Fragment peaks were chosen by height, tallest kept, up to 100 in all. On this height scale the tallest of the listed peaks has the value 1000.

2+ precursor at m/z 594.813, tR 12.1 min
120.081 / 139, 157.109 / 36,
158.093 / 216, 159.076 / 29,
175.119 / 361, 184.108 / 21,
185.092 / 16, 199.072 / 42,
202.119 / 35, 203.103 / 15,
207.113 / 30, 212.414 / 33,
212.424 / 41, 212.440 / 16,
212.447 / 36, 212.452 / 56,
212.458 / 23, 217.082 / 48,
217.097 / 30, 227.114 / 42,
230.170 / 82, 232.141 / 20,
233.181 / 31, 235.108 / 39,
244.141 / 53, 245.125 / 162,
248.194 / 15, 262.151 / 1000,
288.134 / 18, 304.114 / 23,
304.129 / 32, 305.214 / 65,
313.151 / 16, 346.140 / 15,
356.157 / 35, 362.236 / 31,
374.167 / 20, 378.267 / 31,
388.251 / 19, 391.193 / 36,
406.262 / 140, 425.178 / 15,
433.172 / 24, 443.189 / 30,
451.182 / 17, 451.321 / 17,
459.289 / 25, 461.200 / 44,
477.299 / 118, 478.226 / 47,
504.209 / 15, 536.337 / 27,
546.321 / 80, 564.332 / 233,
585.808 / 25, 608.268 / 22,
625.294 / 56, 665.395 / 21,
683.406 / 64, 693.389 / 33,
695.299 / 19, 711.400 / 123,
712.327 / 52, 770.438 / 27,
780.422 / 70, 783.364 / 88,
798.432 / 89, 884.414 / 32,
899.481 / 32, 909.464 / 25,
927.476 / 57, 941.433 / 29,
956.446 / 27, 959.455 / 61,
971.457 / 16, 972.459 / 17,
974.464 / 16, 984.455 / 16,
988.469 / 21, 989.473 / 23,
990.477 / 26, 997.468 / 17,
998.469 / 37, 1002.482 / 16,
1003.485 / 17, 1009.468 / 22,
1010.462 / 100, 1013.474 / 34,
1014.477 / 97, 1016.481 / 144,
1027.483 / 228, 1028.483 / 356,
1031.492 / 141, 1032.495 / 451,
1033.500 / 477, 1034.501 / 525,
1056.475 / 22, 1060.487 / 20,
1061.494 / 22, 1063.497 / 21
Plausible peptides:
1) [+304.2071]-TASFSESR | 99%
Elemental formula: C44[13C]7H82N12[15N]2O18 | Theoretical neutral mass: 1187.6107 Da | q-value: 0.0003 | From protein: ATP-citrate synthase (Acly, P16638) | Protein positions: 452-459 | Protein's organism: Rattus norvegicus | Residues whose order the peaks leave open: none
Peak annotations:
ion	m/z
y1	175.119
y2	262.151
y3	391.193
y4	478.226
y5	625.294
y5++	313.151
y6	712.327
y7	783.364
b1	406.262
b2	477.299
b3	564.332
b4	711.400
b5	798.432
b6	927.476
y1-H2O	157.109
y1-NH3	158.093
y2-H2O	244.141
y2-NH3	245.125
y3-NH3	374.167
y4-NH3	461.200
y5-NH3	608.268
y6-NH3	695.299
b2-H2O	459.289
b3-H2O	546.321
b4-H2O	693.389
b5-H2O	780.422
b6-H2O	909.464
a1	378.267
a3	536.337
a4	683.406
a5	770.438
a6	899.481
precursor-H2O++	585.808
internal-AS	159.076
internal-SE-H2O	199.072
internal-SF-CO	207.113
internal-SE	217.082
internal-SF-H2O	217.097
internal-SF	235.108
internal-SES	304.114
internal-SFSE	451.182
F immonium	120.081
cleaved tag	305.214

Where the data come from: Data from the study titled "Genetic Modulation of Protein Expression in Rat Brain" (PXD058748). In terms of species, the sample is from Rattus norvegicus. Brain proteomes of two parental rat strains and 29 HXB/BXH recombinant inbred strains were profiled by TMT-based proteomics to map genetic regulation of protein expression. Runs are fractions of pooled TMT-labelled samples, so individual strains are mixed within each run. The sample: material: whole brain. The digesting enzyme was trypsin. Setup: Orbitrap Fusion, HCD.